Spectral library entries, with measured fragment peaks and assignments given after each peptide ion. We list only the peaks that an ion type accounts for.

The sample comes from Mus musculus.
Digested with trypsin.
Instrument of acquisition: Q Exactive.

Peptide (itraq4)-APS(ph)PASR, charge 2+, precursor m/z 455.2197
[112.087 7] = imm R-NH3
[141.102 3] = internal PA-CO
[145.109 29] = tag ion
[157.108 2] = y(1)-H2O
[158.093 11] = y(1)-NH3
[169.097 5] = internal PA
[175.119 34] = y(1)
[188.151 27] = a(1)
[216.146 25] = b(1)
[238.119 4] = internal PAS-H2O
[244.140 2] = y(2)-H2O
[245.125 13] = y(2)-NH3
[256.129 3] = internal PAS
[262.151 8] = y(2)
[316.162 2] = y(3)-NH3
[333.188 3] = y(3)
[382.222 30] = b(3)-H3PO4
[406.231 39] = p-H3PO4 2+
[412.231 7] = y(4)-H2O
[413.214 10] = y(4)-NH3
[430.241 73] = y(4)
[499.263 13] = y(5)-H3PO4
[550.311 3] = b(5)-H3PO4
[596.315 100] = y(6)-H3PO4
[637.342 18] = b(6)-H3PO4
Estimated confidence: confident

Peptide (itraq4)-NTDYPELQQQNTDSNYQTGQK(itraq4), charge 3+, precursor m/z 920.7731
[101.071 22] = imm Q
[102.055 7] = imm E
[136.076 15] = imm Y
[145.109 15] = tag ion
[198.088 2] = internal NT-H2O
[199.108 6] = internal PE-CO
[216.098 3] = internal NT
[217.082 4] = internal TD
[227.103 20] = internal PE
[242.150 7] = internal LQ
[243.109 2] = internal QN
[257.124 7] = internal QQ
[259.153 8] = b(1)
[291.214 43] = y(1)
[292.129 3] = internal YQ
[340.187 6] = internal PEL
[360.200 7] = b(2)
[401.262 3] = y(2)-H2O
[402.247 5] = y(2)-NH3
[419.275 7] = y(2)
[468.243 6] = internal PELQ
[475.227 100] = b(3)
[476.295 36] = y(3)
[577.343 45] = y(4)
[610.296 19] = a(4)
[638.291 75] = b(4)
[688.374 9] = y(5)-NH3
[705.403 12] = y(5)
[735.343 3] = b(5)
[864.386 35] = b(6)
[868.461 13] = y(6)
[977.468 8] = b(7)
[982.511 3] = y(7)
[1052.512 2] = y(8)-NH3
[1069.535 9] = y(8)
[1105.536 6] = b(8)
[1285.616 3] = y(10)
Estimated confidence: confident

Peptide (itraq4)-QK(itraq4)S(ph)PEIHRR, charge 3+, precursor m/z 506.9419
[110.072 35] = imm H
[112.087 37] = imm R-NH3
[145.109 16] = tag ion
[157.108 14] = y(1)-H2O
[158.093 6] = y(1)-NH3
[175.119 97] = y(1)
[234.643 9] = y(3) 2+
[273.168 12] = b(1)
[291.185 28] = y(4) 2+
[294.168 6] = internal HR
[307.697 26] = b(3)-H3PO4 2+
[404.233 35] = y(6) 2+
[420.746 20] = b(5)-H3PO4 2+
[451.252 9] = y(3)-NH3
[468.281 16] = y(3)
[474.285 100] = p-H3PO4 3+
[477.286 6] = b(6)-H3PO4 2+
[564.335 9] = y(4)-NH3
[614.387 19] = b(3)-H3PO4
[623.867 9] = b(8)-H3PO4 2+
[790.430 5] = y(6)-NH3
[840.483 9] = b(5)-H3PO4
[953.563 6] = b(6)-H3PO4
Estimated confidence: confident

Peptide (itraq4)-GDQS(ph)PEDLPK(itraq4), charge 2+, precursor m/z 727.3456
[101.071 2] = imm Q
[102.055 2] = imm E
[145.109 14] = tag ion
[174.134 5] = a(1)
[202.130 6] = b(1)
[291.215 42] = y(1)
[317.158 34] = b(2)
[342.129 6] = internal PED
[388.268 100] = y(2)
[417.220 2] = a(3)
[445.216 17] = b(3)
[483.342 3] = y(3)-H2O
[501.352 23] = y(3)
[514.238 40] = b(4)-H3PO4
[611.292 2] = b(5)-H3PO4
[616.380 3] = y(4)
[678.362 13] = p-H3PO4 2+
[740.334 5] = b(6)-H3PO4
[842.471 10] = y(6)
[855.359 31] = b(7)-H3PO4
[968.442 5] = b(8)-H3PO4
Estimated confidence: confident